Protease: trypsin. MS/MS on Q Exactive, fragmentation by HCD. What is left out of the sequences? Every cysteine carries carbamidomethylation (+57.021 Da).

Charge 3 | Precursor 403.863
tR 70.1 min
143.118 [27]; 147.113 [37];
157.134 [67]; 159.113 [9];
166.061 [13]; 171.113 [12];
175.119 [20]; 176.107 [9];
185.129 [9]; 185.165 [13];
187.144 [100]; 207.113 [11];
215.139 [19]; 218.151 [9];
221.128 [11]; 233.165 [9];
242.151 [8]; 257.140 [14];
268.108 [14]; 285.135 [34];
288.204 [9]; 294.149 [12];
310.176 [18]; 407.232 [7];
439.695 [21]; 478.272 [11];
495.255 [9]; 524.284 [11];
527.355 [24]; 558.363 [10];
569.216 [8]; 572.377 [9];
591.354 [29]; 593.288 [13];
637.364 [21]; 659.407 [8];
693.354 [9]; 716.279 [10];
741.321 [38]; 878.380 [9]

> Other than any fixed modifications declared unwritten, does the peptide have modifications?
No reportable modification.

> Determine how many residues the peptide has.
Residue count: 10.

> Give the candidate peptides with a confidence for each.
ALFHMDNAYK
Reliability: high, 99%

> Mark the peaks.
147.113 → y(1)+
157.134 → a(2)+
185.129 → b(2)+
310.176 → y(2)+
439.695 → y(7)++
495.255 → y(4)+
741.321 → y(6)+
878.380 → y(7)+